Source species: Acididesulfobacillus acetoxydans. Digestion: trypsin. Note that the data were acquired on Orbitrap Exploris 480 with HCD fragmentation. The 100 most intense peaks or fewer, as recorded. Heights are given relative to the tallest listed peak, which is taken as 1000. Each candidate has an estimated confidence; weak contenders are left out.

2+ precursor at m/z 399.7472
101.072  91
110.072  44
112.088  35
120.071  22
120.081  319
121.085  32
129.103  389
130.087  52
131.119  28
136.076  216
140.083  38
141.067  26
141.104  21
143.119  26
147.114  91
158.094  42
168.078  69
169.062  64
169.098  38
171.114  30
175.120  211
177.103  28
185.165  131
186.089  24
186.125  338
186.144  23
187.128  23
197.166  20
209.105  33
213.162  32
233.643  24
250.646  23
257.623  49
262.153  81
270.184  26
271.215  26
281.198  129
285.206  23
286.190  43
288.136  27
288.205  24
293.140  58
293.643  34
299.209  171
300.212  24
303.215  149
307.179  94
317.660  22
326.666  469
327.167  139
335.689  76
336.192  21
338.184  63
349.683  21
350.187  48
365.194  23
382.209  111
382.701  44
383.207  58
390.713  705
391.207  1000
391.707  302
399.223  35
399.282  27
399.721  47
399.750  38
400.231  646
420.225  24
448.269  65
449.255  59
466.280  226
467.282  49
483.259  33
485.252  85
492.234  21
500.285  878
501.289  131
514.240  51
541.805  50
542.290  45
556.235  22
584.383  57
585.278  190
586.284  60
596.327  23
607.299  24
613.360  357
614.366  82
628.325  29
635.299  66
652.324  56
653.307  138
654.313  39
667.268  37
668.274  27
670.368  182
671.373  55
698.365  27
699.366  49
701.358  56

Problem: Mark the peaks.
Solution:
ion	m/z
imm R-NH3	112.088
y1-NH3	158.094
b2-NH3	169.098
y1	175.120
b2	186.125
b2 isotope	187.128
y4 2+	250.646
a3	271.215
b3-H2O	281.198
b3	299.209
b3 isotope	300.212
prec 2+	399.750
y4-NH3	483.259
y4	500.285
y4 isotope	501.289

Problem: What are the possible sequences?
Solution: GKIPVER (85%)